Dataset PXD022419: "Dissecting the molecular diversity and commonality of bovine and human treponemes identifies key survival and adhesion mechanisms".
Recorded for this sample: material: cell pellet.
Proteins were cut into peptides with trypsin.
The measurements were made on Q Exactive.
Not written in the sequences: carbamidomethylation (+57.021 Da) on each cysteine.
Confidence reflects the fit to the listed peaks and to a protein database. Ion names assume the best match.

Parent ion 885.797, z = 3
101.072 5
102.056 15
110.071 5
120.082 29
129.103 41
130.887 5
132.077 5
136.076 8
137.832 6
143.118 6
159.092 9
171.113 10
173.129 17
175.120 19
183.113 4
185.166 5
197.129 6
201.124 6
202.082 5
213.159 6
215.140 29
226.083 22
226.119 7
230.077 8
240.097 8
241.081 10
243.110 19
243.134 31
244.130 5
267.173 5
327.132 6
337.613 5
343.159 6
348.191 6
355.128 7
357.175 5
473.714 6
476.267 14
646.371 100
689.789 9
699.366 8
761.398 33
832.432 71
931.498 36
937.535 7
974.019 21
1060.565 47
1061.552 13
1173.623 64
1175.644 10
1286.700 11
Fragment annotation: y1 +R 175.120; y4 +MVA 476.267; y6 +GI 646.371; y7 +D 761.398; y8 +A 832.432; y9 +V 931.498; y10 +E 1060.565; y11 +L 1173.623; y12 +I 1286.700; b2 +IE 243.134; b3 +N 357.175; a2 215.140; int(GL-CO) 143.118; int(GL) 171.113; int(DN-CO) 202.082; int(DN) 230.077; int(NQ) 243.110; int(DK) 244.130; int(LDN) 343.159; immonium Q 101.072; immonium E 102.056
Proposed peptide: IENQEGLDNIDKILEVADGIMVAR
ID confidence: 0.90
Modified residues: none | Intensity explained: 64% | Cleavages seen: 11 of 23 | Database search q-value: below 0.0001 | From protein: Pyruvate kinase (pyk, A0AAE6M8U2) | Residues: 220-243 | Precursor neutral mass: 2654.369 Da